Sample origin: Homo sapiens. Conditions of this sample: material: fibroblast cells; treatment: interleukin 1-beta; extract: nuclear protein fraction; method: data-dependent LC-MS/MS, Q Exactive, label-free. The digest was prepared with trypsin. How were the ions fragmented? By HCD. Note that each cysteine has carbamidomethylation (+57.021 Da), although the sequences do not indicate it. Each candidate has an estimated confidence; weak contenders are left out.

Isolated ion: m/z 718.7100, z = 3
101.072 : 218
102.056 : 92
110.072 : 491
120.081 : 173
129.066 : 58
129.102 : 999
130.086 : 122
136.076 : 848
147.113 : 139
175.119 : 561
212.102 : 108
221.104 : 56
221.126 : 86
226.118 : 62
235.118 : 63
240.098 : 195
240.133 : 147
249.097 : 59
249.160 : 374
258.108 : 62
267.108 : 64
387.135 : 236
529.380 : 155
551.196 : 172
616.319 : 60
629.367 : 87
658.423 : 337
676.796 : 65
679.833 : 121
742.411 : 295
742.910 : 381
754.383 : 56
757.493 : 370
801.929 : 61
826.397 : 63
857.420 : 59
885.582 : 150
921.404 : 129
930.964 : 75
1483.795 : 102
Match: YLQEHPEDQEKVELLKR
Reliability: probable, 90%
Formula: C95H152N26O31; Precursor mass error: -1.6 ppm; Share of listed intensity explained: 63%; Organism: Homo sapiens; Residues the ladder does not order: Y1-H5, P6-E7, D8-E10, L14-K16
Peak assignments:
101.07	Q immonium
102.06	E immonium
110.07	H immonium
136.08	Y immonium
175.12	y1
235.12	int(HP)
240.10	int(QE-H2O)
249.10	int(EH-H2O)
249.16	a2
258.11	int(QE)
267.11	int(EH)
529.38	y4
629.37	y10^2
658.42	y5
742.41	y12^2
742.91	y12^2 iso1
757.49	y6
801.93	y13-H2O^2
885.58	y7
930.96	y15-NH3^2
1483.80	y12